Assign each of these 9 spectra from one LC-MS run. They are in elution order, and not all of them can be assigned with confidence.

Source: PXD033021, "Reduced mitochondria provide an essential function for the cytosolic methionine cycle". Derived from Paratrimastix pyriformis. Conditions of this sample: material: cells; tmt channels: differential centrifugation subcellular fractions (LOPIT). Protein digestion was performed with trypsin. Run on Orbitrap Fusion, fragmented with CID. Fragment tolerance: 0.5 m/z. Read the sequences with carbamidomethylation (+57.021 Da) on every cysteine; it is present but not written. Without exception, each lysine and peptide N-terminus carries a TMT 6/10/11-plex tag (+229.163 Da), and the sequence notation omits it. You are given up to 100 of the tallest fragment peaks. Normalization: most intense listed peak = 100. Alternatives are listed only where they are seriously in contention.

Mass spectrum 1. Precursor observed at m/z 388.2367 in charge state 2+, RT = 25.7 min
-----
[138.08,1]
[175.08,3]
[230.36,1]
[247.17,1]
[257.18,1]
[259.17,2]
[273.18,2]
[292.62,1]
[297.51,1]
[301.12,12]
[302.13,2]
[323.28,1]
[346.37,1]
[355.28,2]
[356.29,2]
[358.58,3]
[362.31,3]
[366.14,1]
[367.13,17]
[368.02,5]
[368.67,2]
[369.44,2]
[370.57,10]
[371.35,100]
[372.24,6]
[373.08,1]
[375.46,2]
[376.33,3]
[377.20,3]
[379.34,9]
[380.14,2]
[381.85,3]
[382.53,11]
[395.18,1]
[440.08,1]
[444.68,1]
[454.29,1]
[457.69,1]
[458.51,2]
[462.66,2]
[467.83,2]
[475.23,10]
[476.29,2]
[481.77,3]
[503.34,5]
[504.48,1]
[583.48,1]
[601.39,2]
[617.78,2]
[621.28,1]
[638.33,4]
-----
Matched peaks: no ion series assigned
Call: not identified
Neutral mass: 774.459 Da

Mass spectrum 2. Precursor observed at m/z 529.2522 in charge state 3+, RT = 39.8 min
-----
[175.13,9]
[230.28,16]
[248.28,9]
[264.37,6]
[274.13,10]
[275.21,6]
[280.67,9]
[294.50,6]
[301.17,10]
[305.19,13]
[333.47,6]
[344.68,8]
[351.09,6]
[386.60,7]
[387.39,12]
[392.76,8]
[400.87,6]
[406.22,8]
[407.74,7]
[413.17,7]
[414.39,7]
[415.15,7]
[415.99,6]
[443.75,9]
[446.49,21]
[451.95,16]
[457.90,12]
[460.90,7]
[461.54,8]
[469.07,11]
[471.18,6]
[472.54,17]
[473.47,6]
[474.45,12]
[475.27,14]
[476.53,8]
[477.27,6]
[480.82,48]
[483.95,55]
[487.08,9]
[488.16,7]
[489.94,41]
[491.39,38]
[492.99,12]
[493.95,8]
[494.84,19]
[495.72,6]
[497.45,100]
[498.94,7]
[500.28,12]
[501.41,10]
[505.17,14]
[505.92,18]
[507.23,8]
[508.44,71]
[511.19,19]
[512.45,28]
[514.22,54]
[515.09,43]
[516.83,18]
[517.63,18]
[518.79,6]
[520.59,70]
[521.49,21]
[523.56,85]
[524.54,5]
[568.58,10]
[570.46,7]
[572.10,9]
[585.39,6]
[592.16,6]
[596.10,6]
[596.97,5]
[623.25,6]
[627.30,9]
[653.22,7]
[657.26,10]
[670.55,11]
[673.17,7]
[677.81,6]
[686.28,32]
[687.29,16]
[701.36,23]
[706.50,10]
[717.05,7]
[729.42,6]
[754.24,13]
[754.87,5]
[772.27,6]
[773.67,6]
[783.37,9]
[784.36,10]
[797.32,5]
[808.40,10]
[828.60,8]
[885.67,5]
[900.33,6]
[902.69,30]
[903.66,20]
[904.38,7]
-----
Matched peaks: no ion series assigned
Call: no reliable match
Neutral mass: 1584.735 Da

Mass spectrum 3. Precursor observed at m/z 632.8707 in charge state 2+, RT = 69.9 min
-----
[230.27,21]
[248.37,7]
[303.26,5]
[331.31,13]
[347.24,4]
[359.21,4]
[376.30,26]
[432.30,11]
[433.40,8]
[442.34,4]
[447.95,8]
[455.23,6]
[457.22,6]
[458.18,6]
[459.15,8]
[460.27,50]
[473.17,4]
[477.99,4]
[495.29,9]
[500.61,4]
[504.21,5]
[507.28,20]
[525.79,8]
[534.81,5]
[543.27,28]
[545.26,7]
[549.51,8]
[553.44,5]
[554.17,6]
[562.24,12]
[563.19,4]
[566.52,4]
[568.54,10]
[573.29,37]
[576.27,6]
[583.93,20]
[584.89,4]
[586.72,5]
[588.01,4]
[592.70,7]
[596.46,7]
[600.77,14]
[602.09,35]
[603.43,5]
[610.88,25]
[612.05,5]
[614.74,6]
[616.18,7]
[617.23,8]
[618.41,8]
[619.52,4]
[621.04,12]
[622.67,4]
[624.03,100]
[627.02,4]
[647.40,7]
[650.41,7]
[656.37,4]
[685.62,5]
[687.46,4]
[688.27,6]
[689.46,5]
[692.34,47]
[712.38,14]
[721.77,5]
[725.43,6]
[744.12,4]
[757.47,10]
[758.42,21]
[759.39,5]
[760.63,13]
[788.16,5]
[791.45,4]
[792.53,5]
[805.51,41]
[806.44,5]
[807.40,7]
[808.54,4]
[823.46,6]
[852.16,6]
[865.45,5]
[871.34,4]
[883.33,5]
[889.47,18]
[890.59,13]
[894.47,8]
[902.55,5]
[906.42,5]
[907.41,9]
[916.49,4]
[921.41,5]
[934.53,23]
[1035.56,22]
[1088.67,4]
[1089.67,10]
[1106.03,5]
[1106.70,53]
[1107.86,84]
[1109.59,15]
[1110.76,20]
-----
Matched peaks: precursor-H2O 2+ = 624.03; b2 = 460.27; y4 = 692.34; y5 = 805.51; b3 = 573.29; y1 = 376.30; y6 = 934.53; b5 = 758.42; y2 = 507.28; b6 = 889.47; b1 = 331.31; a2 = 432.30; y3-NH3 = 618.41; a3 = 545.26; a1 = 303.26; y5 iso1 = 806.44; b5 iso1 = 759.39; b2-H2O = 442.34; y1-NH3 = 359.21; y6-H2O = 916.49; y3-NH3 iso1 = 619.52
Call: TELGQMK
Posterior probability: 55%
Neutral mass: 1263.727 Da

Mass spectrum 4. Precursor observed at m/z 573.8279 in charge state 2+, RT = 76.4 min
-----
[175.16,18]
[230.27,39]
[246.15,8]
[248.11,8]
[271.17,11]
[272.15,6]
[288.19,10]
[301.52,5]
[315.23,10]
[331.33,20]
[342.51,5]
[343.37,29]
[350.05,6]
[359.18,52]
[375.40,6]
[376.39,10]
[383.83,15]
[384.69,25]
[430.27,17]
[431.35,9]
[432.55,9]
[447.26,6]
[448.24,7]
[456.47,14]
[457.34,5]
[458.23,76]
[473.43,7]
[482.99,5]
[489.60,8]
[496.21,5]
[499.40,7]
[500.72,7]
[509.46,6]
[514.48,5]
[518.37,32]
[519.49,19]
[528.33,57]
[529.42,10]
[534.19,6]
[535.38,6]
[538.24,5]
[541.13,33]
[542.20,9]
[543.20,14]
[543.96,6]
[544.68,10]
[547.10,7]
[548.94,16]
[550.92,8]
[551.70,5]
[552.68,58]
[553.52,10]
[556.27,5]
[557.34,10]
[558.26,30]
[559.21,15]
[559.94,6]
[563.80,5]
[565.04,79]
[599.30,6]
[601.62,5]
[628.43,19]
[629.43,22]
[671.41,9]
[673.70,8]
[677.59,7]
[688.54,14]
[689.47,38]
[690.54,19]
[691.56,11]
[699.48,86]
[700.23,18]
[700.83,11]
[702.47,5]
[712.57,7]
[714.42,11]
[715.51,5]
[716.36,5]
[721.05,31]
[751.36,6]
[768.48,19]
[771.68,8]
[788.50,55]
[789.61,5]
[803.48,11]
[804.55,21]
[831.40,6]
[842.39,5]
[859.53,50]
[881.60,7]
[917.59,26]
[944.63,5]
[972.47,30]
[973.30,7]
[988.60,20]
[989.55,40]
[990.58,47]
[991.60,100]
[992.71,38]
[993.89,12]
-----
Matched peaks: b4 = 699.48; precursor-H2O 2+ = 565.04; b2 = 458.23; y6 = 788.50; b1 = 359.18; b5 = 859.53; y5 = 689.47; b6 = 972.47; a1 = 331.33; y5 iso1 = 690.54; y1 = 175.16; y3-H2O or a2 = 430.27; y2 = 288.19; y3 = 448.24; b6 iso1 = 973.30; b5-NH3 = 842.39; y6 iso1 = 789.61; a6 = 944.63
Call: EVLQCLR
Posterior probability: 65%
Neutral mass: 1145.641 Da

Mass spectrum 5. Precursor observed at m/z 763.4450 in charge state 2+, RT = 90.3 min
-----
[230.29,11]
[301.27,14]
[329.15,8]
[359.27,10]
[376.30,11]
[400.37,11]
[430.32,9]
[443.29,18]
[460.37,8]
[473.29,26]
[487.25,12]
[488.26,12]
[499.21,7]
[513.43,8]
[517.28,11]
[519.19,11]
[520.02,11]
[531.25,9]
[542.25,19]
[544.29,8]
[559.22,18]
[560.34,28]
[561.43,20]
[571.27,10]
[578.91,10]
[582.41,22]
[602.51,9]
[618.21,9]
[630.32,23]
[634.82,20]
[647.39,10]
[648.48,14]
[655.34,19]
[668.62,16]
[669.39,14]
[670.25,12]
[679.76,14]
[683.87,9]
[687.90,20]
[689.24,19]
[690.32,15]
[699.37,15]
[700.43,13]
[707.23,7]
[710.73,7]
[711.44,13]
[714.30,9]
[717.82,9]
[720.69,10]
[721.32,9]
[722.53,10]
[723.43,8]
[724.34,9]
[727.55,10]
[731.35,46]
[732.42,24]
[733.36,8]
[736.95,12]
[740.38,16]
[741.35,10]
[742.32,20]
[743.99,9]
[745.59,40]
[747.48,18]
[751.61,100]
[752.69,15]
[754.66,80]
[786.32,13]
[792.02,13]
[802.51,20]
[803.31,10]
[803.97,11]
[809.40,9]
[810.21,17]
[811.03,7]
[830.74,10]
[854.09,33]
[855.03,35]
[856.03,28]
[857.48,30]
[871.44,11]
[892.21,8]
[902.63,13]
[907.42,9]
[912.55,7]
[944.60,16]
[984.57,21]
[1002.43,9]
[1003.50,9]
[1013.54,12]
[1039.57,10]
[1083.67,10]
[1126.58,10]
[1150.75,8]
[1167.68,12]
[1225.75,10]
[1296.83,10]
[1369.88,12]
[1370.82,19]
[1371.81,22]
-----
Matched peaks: precursor-H2O 2+ = 754.66; b7 = 857.48; y6 = 582.41; y10 = 984.57; b4 = 542.25; b5 = 655.34; b3 = 443.29; b8 = 944.60; y8 = 740.38; b1 = 301.27; b6 = 786.32; y9 = 871.44; y11 = 1083.67; y13 = 1225.75; y8 iso1 = 741.35
Call: AAAVLMASPPAAAR
Posterior probability: 55%
Neutral mass: 1524.875 Da

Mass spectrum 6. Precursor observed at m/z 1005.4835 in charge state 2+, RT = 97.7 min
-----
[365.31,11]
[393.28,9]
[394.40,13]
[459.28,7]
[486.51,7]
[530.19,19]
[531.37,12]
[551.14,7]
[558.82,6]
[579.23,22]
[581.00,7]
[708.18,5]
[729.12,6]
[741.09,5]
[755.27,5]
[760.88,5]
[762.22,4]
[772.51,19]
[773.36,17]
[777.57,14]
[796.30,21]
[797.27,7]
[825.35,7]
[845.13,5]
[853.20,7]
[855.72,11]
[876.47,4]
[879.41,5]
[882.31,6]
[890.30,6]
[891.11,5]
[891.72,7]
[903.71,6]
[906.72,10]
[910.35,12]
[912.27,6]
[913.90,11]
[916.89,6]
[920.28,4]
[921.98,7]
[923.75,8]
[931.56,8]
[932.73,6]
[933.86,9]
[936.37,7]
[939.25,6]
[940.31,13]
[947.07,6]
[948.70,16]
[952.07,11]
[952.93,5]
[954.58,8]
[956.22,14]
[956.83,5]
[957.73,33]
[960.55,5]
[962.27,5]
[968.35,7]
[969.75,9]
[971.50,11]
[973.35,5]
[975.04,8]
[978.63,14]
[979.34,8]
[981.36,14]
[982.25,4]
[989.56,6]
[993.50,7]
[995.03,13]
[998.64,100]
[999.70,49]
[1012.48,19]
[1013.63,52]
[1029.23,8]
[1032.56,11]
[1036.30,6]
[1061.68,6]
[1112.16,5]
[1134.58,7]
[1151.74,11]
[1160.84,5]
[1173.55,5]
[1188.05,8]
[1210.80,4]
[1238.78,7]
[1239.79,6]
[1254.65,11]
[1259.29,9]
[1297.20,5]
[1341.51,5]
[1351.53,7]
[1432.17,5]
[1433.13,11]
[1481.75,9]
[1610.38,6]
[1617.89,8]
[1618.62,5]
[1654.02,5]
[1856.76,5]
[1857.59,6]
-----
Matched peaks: y8 = 998.64; y8 iso1 = 999.70; b2 = 579.23; b4 = 796.30; y4 = 530.19; b6 = 1012.48; y6 = 772.51; a1 = 365.31; b1 = 393.28; y13 = 1617.89; b9 = 1351.53; b4 iso1 = 797.27; b5-H2O = 879.41
Call: YWGCTDPELEQQVR
Posterior probability: 80%
Neutral mass: 2008.952 Da

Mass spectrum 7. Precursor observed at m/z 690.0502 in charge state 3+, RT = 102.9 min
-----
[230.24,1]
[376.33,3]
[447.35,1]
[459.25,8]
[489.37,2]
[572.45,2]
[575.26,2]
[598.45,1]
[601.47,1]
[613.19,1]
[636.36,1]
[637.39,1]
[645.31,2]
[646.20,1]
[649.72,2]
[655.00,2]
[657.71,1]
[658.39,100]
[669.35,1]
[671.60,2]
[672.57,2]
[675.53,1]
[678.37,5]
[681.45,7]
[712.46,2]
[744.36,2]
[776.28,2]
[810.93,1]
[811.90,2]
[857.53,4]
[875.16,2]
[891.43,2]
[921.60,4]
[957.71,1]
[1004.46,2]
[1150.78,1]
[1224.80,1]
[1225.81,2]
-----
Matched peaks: no ion series assigned
Call: no confident match
Neutral mass: 2067.129 Da

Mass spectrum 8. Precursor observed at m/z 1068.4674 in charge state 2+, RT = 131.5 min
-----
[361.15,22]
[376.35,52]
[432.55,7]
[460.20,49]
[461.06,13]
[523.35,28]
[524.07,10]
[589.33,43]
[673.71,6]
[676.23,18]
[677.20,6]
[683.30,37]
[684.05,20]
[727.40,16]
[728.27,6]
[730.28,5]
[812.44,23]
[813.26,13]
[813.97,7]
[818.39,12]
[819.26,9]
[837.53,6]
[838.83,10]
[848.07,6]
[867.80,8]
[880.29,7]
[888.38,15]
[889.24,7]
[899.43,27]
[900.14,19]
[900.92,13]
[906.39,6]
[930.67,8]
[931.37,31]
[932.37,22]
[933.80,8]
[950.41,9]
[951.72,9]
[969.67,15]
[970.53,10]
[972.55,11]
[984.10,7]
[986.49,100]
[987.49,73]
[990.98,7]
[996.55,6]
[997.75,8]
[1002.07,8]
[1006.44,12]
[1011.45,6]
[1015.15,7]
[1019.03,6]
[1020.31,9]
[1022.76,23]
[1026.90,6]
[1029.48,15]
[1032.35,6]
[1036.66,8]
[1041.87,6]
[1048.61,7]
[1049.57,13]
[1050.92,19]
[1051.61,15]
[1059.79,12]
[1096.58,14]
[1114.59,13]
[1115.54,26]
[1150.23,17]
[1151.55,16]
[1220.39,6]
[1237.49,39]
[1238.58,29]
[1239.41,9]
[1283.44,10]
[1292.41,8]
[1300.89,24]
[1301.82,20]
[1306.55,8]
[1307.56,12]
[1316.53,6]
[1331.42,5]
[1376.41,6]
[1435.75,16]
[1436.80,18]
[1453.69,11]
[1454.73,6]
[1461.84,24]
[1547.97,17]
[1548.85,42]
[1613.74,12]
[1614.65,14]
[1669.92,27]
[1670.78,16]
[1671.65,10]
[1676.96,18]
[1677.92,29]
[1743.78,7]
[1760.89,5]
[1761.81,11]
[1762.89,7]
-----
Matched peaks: no ion series assigned
Call: none found
Neutral mass: 2134.920 Da

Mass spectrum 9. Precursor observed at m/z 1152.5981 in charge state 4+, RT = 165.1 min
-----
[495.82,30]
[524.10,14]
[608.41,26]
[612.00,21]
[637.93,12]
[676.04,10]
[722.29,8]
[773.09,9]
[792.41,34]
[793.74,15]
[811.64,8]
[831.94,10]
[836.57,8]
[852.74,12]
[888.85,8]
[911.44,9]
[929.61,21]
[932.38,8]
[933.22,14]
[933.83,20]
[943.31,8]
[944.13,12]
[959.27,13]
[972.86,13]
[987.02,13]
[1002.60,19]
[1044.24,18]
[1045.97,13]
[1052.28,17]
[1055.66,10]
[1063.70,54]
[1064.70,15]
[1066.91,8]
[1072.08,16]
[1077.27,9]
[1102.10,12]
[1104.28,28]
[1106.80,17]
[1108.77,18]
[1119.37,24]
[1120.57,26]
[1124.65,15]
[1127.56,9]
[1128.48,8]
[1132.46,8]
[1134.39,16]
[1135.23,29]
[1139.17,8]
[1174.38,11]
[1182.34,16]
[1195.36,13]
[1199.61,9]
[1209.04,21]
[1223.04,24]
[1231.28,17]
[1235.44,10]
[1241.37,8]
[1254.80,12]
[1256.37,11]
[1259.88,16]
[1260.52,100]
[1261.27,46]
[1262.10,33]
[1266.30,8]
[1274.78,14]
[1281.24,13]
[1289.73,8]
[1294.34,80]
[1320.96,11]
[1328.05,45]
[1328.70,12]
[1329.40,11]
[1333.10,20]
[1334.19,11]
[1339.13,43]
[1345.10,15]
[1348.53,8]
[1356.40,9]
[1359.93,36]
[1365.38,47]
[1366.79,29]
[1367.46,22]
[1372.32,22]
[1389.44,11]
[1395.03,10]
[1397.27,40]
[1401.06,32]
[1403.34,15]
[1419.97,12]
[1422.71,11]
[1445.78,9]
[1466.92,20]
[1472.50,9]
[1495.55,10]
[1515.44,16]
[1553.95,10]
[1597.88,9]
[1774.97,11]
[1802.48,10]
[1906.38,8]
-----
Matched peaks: no ion series assigned
Call: not identified
Neutral mass: 4606.363 Da